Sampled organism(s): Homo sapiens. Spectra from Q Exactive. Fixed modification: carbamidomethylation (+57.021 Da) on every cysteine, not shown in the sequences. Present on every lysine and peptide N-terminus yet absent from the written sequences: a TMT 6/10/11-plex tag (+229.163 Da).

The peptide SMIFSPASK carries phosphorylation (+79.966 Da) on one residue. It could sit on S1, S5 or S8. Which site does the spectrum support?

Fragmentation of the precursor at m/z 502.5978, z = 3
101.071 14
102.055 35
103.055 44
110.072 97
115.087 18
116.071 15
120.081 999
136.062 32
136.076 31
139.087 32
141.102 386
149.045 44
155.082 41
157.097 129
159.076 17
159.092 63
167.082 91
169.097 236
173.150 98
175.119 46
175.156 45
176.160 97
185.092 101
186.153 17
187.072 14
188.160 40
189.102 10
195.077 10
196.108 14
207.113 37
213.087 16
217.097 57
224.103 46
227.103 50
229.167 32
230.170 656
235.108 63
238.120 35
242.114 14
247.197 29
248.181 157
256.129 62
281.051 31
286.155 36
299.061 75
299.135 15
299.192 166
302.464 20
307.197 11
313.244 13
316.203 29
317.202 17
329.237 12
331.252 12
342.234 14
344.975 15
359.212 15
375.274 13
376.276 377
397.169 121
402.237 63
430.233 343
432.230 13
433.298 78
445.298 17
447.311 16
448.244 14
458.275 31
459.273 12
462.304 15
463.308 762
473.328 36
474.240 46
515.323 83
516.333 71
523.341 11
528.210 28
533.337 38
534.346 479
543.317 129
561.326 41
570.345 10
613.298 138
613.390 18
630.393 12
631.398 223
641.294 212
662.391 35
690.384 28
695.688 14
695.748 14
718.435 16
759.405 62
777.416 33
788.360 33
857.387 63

Take b1 at 397.169, b3 at 641.294 and b4 at 788.360: this evidence fits S1 and not S5. A modification at S1 accounts for y2 at 463.308, y3 at 534.346 and y4 at 631.398, whereas one at S8 does not. Site: S1. Peptide: S[Phospho]MIFSPASK.

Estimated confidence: 99%
Fragment assignments: y1 376.276, y2 463.308, y3 534.346, y4 631.398, y4(2+) 316.203, y5 718.435, b1 397.169, b2 528.210, b3 641.294, b4 788.360, y2-18 445.298, y3-18 516.333, y4-18 613.390, y4-18(2+) 307.197, b2-98 430.233, b3-98 543.317, b4-98 690.384, b5-98 777.416, b5-18 857.387, a3 613.298, internal PA-28 141.102, internal SP-28 157.097, internal AS 159.076, internal SP-18 167.082, internal PA 169.097, internal SP 185.092, internal FS-28 207.113, internal FS-18 217.097, internal FS 235.108, internal SPA-18 238.120, internal SPA 256.129, Imm-F 120.081, intact tag 230.170